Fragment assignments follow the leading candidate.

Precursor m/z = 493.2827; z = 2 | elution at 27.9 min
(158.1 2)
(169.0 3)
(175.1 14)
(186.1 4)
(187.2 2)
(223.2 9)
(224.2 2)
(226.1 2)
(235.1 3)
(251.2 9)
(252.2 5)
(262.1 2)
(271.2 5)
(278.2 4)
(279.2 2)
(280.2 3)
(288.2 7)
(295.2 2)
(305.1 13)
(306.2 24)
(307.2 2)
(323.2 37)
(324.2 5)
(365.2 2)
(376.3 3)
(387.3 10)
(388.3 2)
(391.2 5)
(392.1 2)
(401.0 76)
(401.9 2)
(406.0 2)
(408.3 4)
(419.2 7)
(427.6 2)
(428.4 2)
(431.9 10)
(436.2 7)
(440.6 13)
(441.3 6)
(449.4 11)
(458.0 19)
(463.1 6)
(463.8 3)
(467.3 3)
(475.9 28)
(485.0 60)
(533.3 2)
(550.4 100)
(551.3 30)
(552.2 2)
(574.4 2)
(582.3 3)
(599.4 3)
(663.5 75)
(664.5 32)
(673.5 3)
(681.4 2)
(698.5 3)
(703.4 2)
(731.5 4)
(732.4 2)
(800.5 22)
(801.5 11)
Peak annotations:
169.0: b_2-NH3
175.1: y_1
186.1: b_2
271.2: y_2-NH3
288.2: y_2
295.2: a_3
305.1: b_3-H2O
306.2: b_3-NH3
323.2: b_3
387.3: y_3
388.3: y_3 isotope
401.0: y_6(2+)
408.3: a_4
419.2: b_4-NH3
436.2: b_4
458.0: y_7(2+)
533.3: y_4-NH3
550.4: y_4
551.3: y_4 isotope
582.3: b_5-NH3
599.4: b_5
663.5: y_5
664.5: y_5 isotope
681.4: b_6-NH3
698.5: b_6
800.5: y_6
801.5: y_6 isotope
Best candidate: ANHIYVLR 0.99
Chemical formula: C45H72N14O11
Monoisotopic mass: 984.5505 Da
Mass error: +0.4 ppm
Share of listed intensity explained: 70%
Cleavages seen: 7 of 7
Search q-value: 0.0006
Observed mass: 984.551 Da

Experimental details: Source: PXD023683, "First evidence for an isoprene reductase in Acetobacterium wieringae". Pooled cell aggregates bead-beaten, 30 kDa filter washed, FASP with DTT/iodoacetamide and trypsin; nanoLC C18 30 min gradient, Orbitrap Fusion Lumos positive ESI data-dependent acquisition, label-free. Experimental condition: organism: enrichment culture (Acetobacterium wieringae and Comamonas sp.); material: cells; medium: H2/bicarbonate minimal medium; treatment: isoprene; time: 10 days. Protease for the digest: trypsin. These are HCD spectra acquired on Orbitrap Fusion Lumos. Fragment masses are of low resolution, good to about 0.5 m/z.